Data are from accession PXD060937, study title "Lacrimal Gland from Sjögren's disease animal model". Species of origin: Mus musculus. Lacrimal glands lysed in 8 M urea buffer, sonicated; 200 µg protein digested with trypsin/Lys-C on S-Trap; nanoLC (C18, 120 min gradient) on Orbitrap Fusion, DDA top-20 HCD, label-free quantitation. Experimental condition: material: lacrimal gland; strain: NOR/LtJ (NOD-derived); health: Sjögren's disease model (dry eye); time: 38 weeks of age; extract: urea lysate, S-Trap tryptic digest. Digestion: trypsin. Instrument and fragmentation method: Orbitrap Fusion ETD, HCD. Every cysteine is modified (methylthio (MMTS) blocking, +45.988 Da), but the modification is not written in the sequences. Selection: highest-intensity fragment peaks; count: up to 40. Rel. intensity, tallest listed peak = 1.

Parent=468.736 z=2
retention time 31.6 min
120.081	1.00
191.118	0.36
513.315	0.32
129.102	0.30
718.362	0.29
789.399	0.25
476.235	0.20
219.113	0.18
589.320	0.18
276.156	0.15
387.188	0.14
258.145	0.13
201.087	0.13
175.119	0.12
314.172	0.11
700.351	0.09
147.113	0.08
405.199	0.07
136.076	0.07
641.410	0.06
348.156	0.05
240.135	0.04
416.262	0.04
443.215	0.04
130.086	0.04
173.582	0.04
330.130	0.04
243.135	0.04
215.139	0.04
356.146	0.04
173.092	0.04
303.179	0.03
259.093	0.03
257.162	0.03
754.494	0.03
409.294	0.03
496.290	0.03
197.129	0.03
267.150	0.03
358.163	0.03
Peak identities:
- imm F, 120.081
- y1-18, 129.102
- y1-17, 130.086
- y1, 147.113
- internal AE-28, 173.092
- a2, 191.118
- internal AE, 201.087
- internal EL-28, 215.139
- b2, 219.113
- internal EL, 243.135
- y2-18, 258.145
- internal EE, 259.093
- y2, 276.156
- internal AEL, 314.172
- internal AEE, 330.130
- b3, 348.156
- y3-18, 387.188
- y3, 405.199
- internal ELAE, 443.215
- y4, 476.235
- y5, 589.320
- y6-18, 700.351
- y6, 718.362
- y7, 789.399
Candidate: FAELAEEK
Reliability: high
Runners-up: -
Modifications: none | Calculated monoisotopic mass: 935.4600 Da | Bond coverage: 7 of 7 | Protein match: Odorant-binding protein 1a (Obp1a, Q9D3H2) | Protein positions: 138-145 | Taxon: Mus musculus | Observed mass: 935.457 Da | Order not shown by the fragments: none